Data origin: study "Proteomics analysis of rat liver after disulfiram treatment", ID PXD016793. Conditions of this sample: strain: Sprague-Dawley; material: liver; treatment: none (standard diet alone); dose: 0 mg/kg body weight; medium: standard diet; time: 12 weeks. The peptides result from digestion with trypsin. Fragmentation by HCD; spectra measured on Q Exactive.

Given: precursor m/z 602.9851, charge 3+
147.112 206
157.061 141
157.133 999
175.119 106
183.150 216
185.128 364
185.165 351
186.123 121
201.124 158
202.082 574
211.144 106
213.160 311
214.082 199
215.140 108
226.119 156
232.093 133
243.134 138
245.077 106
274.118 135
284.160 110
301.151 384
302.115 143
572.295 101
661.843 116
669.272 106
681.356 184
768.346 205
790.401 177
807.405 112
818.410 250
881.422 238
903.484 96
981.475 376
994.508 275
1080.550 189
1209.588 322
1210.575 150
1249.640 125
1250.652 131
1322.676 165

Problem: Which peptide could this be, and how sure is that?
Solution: ALSNVIEVYHNYSGIK
Confidence: 99%
Alternative assignments: none in contention

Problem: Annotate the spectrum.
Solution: 157.133 [a2], 301.151 [int. SNV], 981.475 [y8], 185.128 [b2], 1209.588 [y10], 818.410 [y7], 147.112 [y1], 1080.550 [y9], 681.356 [y6], 1322.676 [y11], 661.843 [y11++], 284.160 [y5++]

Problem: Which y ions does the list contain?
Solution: y1, y5, y6, y7, y8, y9, y10 and y11.